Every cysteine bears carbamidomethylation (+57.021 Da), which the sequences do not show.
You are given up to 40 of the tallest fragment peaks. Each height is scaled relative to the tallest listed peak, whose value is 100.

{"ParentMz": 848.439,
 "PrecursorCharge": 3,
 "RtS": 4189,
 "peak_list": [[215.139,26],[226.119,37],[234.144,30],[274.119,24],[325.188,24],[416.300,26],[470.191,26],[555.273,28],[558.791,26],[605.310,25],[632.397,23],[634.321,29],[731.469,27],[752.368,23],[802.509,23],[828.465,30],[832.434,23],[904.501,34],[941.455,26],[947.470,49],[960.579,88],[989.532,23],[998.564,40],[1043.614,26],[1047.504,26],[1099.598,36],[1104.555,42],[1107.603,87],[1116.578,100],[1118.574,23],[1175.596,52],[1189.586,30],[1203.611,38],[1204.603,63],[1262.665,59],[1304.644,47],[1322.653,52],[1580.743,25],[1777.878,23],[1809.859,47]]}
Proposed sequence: LTDPQVINSTGLTSPDEIMDKLR, 0.90
Mods: none
Molecular formula: C108H183N29O39S
Share of listed intensity explained: 23%
Backbone bonds with an ion: 7 of 22
Peak assignments: 416.300 -> y3+ +KLR; 904.501 -> y7+; 1116.578 -> y9+ +PD; 558.791 -> y9++; 1203.611 -> y10+ +S; 1304.644 -> y11+ +T; 215.139 -> b2+ +LT; 555.273 -> b5+ +DPQ; 325.188 -> internal PQV
Probable second peptide in the scan: MKDYTITVLGCGVM[+15.9949]GTAVTSAILK (3+, m/z 849.11): 632.397 -> y6+; 731.469 -> y7+; 752.368 -> b6+; 802.509 -> y8+; 960.579 -> y10+

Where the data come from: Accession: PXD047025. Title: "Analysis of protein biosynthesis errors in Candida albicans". The sample originates from Candida albicans. The sample: strain: T0; genotype: wild type; material: cells; medium: YPD; time: exponential phase (OD 1.0-1.5). Peptides were generated by digestion with trypsin. These spectra were measured on Q Exactive.